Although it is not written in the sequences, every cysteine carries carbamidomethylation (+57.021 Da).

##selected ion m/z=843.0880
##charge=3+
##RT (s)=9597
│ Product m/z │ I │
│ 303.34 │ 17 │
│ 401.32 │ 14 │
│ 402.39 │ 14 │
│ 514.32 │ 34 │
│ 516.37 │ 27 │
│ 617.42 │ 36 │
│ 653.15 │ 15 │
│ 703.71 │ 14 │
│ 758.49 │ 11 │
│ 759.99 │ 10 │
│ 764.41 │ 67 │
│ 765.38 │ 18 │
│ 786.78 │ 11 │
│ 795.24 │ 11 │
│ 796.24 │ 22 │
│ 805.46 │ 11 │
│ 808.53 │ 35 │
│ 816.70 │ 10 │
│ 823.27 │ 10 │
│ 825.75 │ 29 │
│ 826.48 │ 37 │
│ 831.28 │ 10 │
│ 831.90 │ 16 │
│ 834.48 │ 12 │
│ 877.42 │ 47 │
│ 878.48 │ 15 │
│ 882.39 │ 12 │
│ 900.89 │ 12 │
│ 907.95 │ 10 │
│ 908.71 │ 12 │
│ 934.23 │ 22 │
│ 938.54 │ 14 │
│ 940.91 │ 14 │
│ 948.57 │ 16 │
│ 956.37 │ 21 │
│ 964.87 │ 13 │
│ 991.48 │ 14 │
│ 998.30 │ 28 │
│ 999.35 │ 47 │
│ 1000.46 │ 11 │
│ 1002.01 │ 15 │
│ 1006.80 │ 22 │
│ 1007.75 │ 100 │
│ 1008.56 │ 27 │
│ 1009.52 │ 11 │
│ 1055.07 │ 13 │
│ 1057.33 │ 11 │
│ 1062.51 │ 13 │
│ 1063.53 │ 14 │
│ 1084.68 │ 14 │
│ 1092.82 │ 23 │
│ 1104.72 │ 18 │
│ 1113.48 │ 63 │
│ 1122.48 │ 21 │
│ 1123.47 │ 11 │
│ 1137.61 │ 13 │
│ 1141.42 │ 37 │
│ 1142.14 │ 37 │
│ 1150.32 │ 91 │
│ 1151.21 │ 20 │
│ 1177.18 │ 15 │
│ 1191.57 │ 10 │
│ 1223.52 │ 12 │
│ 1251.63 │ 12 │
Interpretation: DIDGLFNYALTLENAIM[Oxidation]TNVQR, probability 99%
Calculated monoisotopic mass: 2526.2424 Da; Explained intensity: 51%; Neutral mass: 2526.242 Da; Order not shown by the fragments: D1-I2, N7-Y8
Fragment annotation: y2+ at 303.34, b4+ at 401.32, b5+ at 514.32, y4+ at 516.37, y5+ at 617.42, y11++ at 653.15, y12++ at 703.71, y13++ at 759.99, y6+ at 764.41, y6+ iso1 at 765.38, y7+ at 877.42, y7+ iso1 at 878.48, y16++ at 934.23, b8+ at 938.54, y8+ at 948.57, b9-H2O+ at 991.48, b18++ at 1006.80, y17++ at 1007.75, y9+ at 1062.51, b19++ at 1063.53, y19++ at 1092.82, b20++ at 1113.48, y20++ at 1150.32, b21++ at 1177.18, y10+ at 1191.57

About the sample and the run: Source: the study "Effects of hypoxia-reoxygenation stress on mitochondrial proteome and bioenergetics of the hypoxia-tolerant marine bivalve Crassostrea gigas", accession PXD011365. The sample derives from Magallana gigas. Protein digestion was performed with trypsin. Acquired with CID fragmentation. Fragment tolerance: 0.5 m/z.